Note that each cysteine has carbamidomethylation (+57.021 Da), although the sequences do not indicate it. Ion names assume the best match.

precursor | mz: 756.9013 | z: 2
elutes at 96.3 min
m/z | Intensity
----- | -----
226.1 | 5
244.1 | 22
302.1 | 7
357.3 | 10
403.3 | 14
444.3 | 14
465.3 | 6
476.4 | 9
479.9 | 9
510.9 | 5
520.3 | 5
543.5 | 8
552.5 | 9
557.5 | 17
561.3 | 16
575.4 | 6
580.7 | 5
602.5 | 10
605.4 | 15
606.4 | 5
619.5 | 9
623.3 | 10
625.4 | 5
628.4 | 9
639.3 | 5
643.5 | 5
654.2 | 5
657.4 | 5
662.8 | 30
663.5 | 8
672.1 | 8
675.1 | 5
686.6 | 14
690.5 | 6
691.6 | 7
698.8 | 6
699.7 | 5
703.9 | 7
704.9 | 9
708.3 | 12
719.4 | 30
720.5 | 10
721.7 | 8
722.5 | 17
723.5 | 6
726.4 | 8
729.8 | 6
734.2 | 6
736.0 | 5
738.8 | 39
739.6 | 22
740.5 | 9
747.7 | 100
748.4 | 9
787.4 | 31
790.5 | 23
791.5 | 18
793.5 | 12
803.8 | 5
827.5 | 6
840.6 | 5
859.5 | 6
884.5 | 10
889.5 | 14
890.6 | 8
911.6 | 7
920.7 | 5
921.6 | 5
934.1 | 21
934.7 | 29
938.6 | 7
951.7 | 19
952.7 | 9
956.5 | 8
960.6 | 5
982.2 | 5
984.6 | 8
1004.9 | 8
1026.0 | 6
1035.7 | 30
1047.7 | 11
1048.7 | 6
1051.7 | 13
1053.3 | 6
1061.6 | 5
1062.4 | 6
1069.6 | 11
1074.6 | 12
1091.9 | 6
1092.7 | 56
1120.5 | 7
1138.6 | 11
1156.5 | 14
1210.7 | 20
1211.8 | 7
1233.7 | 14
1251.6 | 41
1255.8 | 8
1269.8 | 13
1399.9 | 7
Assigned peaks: y2-H2O at 226.1, y2 at 244.1, y3 at 357.3, b4-H2O at 403.3, y4 at 444.3, y5 at 557.5, b6-H2O at 561.3, y11^2+ at 628.4, y12^2+ at 672.1, y6 at 686.6, b7-H2O at 708.3, b7 at 726.4, parent-H2O^2+ at 747.7, y7 at 787.4, b8 at 827.5, y8 at 934.7, b9-H2O at 938.6, b9 at 956.5, y9 at 1035.7, b10 at 1069.6, y10-H2O at 1074.6, y10 at 1092.7, b11-H2O at 1138.6, b11 at 1156.5, b12-H2O at 1251.6, y11 at 1255.8, b12 at 1269.8, y13 at 1399.9
Plausible peptides:
#1 IGSYGTFTEISIPK: very high
Modifications: none
Formula: C70H109N15O22
Calculated mass: 1511.7872 Da
Precursor mass error: +0.6 ppm
Matched intensity: 43%
Backbone bonds with an ion: 12 of 13
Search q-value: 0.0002
Protein's organism: Bacillus subtilis
Order taken from the database: P13-K14

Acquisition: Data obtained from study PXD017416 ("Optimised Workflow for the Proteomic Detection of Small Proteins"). The analysed material came from Bacillus subtilis subsp. subtilis str. 168. Sample conditions: strain: 168 trp+; material: cells; extract: trypsin digest; method: LTQ Orbitrap Elite, CID. Proteolysis was carried out with trypsin. The experiment used CID for fragmentation. Fragments were measured at unit resolution, so match them within 0.5 m/z.